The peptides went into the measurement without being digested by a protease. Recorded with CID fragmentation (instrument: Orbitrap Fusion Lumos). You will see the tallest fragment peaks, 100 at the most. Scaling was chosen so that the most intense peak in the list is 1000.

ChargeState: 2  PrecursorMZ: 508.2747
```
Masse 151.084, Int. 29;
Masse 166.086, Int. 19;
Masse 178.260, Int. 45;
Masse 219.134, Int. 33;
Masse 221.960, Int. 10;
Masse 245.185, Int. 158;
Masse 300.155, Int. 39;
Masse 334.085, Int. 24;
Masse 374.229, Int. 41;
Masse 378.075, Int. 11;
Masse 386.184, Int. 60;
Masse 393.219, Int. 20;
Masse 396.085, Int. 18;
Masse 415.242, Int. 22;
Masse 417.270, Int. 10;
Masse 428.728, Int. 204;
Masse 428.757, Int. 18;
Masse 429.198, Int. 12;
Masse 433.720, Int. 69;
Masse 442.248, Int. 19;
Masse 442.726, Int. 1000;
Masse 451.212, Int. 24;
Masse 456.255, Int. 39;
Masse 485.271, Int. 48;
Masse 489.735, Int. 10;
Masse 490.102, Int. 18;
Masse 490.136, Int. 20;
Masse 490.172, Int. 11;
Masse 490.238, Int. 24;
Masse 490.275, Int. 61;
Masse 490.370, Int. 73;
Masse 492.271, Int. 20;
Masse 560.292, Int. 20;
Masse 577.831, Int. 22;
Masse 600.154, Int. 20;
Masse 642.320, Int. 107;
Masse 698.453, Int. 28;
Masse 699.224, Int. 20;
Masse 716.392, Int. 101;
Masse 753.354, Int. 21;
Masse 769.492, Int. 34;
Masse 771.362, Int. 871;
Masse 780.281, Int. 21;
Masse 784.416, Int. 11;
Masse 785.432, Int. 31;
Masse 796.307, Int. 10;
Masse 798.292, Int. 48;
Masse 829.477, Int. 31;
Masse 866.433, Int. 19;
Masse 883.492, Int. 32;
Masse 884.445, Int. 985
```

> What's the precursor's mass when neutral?
Neutral mass: 1014.535 Da; formula: (m/z − 1.00728) × 2.

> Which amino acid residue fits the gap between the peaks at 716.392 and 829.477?
A residue mass of 113.084, that of leucine or isoleucine (L/I), matches the observed gap of 113.085.

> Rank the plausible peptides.
DAIRDAEIL (99%)

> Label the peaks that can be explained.
y2 245.185 | y3 374.229 | y5 560.292 | y6 716.392 | y7 829.477 | y7(2+) 415.242 | b3 300.155 | b4 456.255 | b6 642.320 | b7 771.362 | b7(2+) 386.184 | b8 884.445 | b8(2+) 442.726 | y8-NH3 883.492 | y8-NH3(2+) 442.248 | b7-H2O 753.354 | b8-H2O 866.433 | b8-H2O(2+) 433.720 | DAEI internal 429.198

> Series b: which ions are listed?
b3, b4, b6, b7 and b8.

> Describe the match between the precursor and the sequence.
+0.3 ppm, based on a calculated m/z of 508.2746.

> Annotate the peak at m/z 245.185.
m/z 245.185 corresponds to y2, i.e. the last 2 residues (IL), charge 1+.

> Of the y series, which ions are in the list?
y2, y3, y5, y6 and y7.